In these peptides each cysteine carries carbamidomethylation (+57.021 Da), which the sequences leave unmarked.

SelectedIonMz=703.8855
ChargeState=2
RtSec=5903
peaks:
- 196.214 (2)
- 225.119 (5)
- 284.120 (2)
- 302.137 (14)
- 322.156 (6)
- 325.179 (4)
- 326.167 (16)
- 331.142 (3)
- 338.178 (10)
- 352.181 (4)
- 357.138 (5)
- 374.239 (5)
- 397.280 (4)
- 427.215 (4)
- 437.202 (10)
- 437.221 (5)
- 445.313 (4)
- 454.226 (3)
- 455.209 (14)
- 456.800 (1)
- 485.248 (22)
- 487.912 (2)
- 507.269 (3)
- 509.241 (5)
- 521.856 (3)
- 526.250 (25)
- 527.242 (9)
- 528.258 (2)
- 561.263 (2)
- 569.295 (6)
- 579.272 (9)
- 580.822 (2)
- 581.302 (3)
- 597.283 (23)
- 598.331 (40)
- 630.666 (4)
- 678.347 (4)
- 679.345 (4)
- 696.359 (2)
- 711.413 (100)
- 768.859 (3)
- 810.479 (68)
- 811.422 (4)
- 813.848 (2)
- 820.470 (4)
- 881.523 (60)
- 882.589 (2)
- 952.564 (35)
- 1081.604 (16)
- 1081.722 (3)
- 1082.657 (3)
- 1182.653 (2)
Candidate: [-17.0265]-QLTEAAVLLFYR (confident)
Elemental formula: C67H103N15O18
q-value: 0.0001
Measured neutral mass: 1405.756 Da
Ions assigned: 225.119 b2; 326.167 b3; 338.178 y2; 374.239 internal-LLF; 397.280 internal-AVLL; 427.215 a4; 437.202 b4-H2O; 455.209 b4; 485.248 y3; 526.250 b5; 579.272 b6-H2O; 581.302 y4-NH3; 597.283 b6; 598.331 y4; 678.347 b7-H2O; 696.359 b7; 711.413 y5; 810.479 y6; 881.523 y7; 952.564 y8; 1081.604 y9; 1182.653 y10

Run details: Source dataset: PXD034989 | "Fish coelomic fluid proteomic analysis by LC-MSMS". Protein cleavage by trypsin. Spectra were acquired on timsTOF Pro.